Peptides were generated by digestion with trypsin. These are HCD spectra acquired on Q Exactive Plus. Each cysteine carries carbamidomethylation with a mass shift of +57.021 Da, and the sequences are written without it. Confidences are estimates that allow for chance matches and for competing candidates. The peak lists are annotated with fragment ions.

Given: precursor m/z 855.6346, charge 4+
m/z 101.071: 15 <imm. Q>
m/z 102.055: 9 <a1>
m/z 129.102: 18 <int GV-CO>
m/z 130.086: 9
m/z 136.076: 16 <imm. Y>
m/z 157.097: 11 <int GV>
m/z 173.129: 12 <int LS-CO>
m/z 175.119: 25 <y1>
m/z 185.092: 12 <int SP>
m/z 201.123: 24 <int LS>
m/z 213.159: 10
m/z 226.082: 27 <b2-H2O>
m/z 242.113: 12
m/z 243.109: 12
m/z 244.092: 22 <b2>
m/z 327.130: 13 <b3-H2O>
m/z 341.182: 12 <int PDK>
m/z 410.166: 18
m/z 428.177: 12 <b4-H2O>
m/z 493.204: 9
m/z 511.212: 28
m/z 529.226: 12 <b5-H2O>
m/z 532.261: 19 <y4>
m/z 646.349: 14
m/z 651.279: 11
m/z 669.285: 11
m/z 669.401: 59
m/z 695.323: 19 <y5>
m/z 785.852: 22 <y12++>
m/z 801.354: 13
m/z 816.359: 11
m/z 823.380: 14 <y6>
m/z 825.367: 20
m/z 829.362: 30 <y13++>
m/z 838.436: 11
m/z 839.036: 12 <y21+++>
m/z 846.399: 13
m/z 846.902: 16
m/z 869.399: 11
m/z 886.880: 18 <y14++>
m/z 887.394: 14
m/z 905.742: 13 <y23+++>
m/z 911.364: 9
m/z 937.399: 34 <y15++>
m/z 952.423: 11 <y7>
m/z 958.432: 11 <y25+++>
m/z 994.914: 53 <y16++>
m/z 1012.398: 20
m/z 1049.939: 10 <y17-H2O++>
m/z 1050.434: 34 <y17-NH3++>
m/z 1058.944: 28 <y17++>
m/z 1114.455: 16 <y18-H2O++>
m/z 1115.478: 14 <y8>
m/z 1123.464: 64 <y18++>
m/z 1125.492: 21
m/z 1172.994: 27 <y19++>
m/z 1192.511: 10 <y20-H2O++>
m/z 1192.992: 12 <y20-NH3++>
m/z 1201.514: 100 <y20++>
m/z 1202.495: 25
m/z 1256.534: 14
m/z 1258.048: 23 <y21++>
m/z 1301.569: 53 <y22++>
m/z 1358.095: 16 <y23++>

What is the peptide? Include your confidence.
ENTTTSALSLGVEQDTDSPDKDYEQYGYHR
Confidence: 0.99
Probably co-isolated: VLNQMLTEMDGM[+15.9949]NAK, 2+, precursor 855.90. Ions: b2 213.16, y6 651.28, y9 1012.40, y10 1125.49, y11 1256.53